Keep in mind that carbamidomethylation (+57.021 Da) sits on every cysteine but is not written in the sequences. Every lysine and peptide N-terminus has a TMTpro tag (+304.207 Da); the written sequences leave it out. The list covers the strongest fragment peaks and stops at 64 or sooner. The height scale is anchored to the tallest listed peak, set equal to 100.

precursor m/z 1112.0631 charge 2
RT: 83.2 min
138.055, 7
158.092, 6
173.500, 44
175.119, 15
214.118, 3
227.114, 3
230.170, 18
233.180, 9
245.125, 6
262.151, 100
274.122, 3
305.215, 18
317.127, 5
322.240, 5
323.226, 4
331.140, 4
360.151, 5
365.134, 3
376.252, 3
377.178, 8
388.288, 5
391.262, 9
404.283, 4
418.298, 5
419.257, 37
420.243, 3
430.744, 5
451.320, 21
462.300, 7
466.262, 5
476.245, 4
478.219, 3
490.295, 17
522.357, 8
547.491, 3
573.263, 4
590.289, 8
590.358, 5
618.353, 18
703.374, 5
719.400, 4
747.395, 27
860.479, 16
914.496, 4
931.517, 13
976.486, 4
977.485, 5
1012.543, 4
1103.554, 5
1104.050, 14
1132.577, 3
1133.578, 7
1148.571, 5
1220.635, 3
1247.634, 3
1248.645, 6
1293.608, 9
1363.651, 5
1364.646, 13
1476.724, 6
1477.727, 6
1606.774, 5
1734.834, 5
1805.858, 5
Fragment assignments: 175.119 [y(1)], 262.151 [y(2)], 377.178 [y(3)], 476.245 [y(4)], 590.289 [y(5)], 703.374 [y(6)], 976.486 [y(8)], 1132.577 [y(10)], 1363.651 [y(12)], 1476.724 [y(13)], 419.257 [b(1)], 490.295 [b(2)], 618.353 [b(3)], 747.395 [b(4)], 860.479 [b(5)], 931.517 [b(6)], 1148.571 [b(8)], 1247.634 [b(9)], 158.092 [y(1)-17], 245.125 [y(2)-17], 360.151 [y(3)-17], 573.263 [y(5)-17], 914.496 [b(6)-17], 391.262 [a(1)], 462.300 [a(2)], 590.358 [a(3)], 719.400 [a(4)], 1103.554 [p-17^2], 214.118 [NV internal], 274.122 [CL internal], 317.127 [CGV internal], 305.215 [tag ion], 1477.727 [y(13)+i]
Peptide: NAQELACGVCLLNVDSR, probability 99%
Mods: only the fixed ones
Molecular formula: C85[13C]7H156N26[15N]2O31S2
Intensity explained: 62%
Protein: Synergin gamma (Synrg, Q9JKC9)
Residues: 1256-1272
Organism: Rattus norvegicus
Neutral mass: 2222.112 Da
Residues the ladder does not order: C10-L11

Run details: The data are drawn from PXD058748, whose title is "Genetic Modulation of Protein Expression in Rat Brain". The sample material stems from Rattus norvegicus. Digestion: trypsin. MS/MS on Orbitrap Fusion, fragmentation by HCD.